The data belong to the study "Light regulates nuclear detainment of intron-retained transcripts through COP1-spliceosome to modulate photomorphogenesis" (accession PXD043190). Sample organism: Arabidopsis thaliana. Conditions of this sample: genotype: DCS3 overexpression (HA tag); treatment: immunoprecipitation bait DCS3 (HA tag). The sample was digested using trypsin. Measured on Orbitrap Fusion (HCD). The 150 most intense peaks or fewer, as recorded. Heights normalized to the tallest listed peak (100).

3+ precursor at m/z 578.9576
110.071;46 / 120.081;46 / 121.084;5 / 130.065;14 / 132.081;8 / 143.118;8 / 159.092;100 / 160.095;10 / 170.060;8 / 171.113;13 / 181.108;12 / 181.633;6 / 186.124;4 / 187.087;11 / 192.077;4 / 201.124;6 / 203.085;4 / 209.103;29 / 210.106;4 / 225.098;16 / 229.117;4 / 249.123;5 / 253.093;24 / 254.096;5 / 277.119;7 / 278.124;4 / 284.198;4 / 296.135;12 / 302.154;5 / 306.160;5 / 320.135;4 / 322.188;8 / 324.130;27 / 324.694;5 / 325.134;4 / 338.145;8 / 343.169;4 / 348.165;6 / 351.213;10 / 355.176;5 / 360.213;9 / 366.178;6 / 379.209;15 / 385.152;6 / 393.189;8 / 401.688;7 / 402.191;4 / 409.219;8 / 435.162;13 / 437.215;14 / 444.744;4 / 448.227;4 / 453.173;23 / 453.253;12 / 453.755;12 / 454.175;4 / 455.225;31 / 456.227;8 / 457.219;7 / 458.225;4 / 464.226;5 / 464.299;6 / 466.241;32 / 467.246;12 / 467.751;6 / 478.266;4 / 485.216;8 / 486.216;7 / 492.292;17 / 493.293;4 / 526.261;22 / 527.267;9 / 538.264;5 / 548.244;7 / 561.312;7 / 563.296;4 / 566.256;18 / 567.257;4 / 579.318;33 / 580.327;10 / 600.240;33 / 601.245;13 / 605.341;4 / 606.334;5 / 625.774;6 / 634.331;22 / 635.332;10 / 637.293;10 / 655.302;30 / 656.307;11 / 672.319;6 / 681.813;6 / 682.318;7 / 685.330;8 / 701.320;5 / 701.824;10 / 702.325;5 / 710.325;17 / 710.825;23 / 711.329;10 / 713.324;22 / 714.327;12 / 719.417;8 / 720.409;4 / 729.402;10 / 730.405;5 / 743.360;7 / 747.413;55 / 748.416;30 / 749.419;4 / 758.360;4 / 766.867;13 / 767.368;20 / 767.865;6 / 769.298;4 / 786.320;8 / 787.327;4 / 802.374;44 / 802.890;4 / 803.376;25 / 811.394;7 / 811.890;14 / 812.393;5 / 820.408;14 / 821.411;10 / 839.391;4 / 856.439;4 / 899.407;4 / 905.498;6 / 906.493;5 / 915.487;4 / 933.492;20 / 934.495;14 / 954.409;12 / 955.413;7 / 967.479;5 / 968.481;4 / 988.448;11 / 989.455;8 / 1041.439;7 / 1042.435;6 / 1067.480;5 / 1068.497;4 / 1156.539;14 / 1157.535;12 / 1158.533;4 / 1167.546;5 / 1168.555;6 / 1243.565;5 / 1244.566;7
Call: IGIAHSPAWFEAHDLA (prob. 99%)
PTMs: none | Calculated monoisotopic mass: 1733.8526 Da | Share of listed intensity explained: 60% | Bond coverage: 11 of 15 | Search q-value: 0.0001 | Specificity: one end was not made by the enzyme | Residues the ladder does not order: A4-H5, P7-A8, H13-D14, L15-A16
Ion assignments:
  110.071 Imm-H
  120.081 Imm-F
  121.084 Imm-F isotope
  143.118 a2
  159.092 Imm-W
  160.095 Imm-W isotope
  171.113 b2
  181.108 int AH-CO
  201.124 int DL-CO
  209.103 int AH
  210.106 int AH isotope
  225.098 int HS
  229.117 int DL
  249.123 int FE-CO
  253.093 int HD
  254.096 int HD isotope
  277.119 int FE
  278.124 int AHS-H2O
  284.198 b3
  296.135 int AHS
  320.135 int EAH-H2O
  322.188 int IAH
  324.130 int AHD
  325.134 int AHD isotope
  338.145 int EAH
  355.176 int PAW
  366.178 int HDL
  379.209 int GIAH
  393.189 int AHSP
  401.688 y7^2
  402.191 y7^2 isotope
  409.219 int IAHS
  437.215 y4-H2O
  453.173 int EAHD
  454.175 int EAHD isotope
  455.225 y4
  456.227 y4 isotope
  464.299 a5
  485.216 int FEAH
  492.292 b5
  493.293 b5 isotope
  526.261 y5
  527.267 y5 isotope
  561.312 b6-H2O
  637.293 y6-H2O
  655.302 y6
  656.307 y6 isotope
  681.813 y12-H2O^2
  682.318 y12-H2O^2 isotope
  702.325 int PAWFEA
  719.417 a8
  729.402 b8-H2O
  730.405 b8-H2O isotope
  747.413 b8
  748.416 b8 isotope
  749.419 b8 2nd isotope
  766.867 b14^2
  767.368 b14^2 isotope
  767.865 b14^2 2nd isotope
  802.374 y7
  803.376 y7 isotope
  811.394 y15^2
  905.498 a9
  915.487 b9-H2O
  933.492 b9
  934.495 b9 isotope
  988.448 y8
  989.455 y8 isotope
  1156.539 y10
  1157.535 y10 isotope
  1158.533 y10 2nd isotope
  1243.565 y11
  1244.566 y11 isotope